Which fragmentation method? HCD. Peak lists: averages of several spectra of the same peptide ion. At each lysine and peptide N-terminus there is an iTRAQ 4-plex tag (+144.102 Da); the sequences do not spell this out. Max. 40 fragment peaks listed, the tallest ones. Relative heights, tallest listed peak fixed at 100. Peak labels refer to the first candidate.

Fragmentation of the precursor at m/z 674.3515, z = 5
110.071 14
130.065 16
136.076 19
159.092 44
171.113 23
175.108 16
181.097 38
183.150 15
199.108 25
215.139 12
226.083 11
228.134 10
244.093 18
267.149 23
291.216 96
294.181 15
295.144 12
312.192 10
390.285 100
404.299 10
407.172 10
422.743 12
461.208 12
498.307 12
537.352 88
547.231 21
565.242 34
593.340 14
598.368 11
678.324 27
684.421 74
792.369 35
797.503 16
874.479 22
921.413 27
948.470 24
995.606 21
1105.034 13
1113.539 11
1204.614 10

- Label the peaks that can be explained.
  291.216 [y1] | 390.285 [y2] | 537.352 [y3] | 684.421 [y4] | 797.503 [y5] | 995.606 [y7] | 498.307 [y7^2+] | 407.172 [b2] | 565.242 [b4] | 678.324 [b5] | 792.369 [b6] | 921.413 [b7] | 948.470 [b14^2+] | 1113.539 [b17^2+] | 547.231 [b4-18] | 171.113 [internal TP-28] | 181.097 [internal TP-18] | 199.108 [internal TP] | 215.139 [internal TL] | 226.083 [internal NE-18] | 228.134 [internal LN] | 244.093 [internal NE] | 267.149 [internal FF-28] | 294.181 [internal TPI-18] | 295.144 [internal FF] | 312.192 [internal TPI] | 598.368 [internal PIKD] | 874.479 [internal PIKDFE] | 159.092 [imm W]

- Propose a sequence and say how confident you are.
  #1 M(+15.99)DGTLNETPIKDFEWSGFPTIFFVK [0.99]

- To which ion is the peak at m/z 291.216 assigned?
  The ion at m/z 291.216 is y1, corresponding to the last residue (K), charge 1+.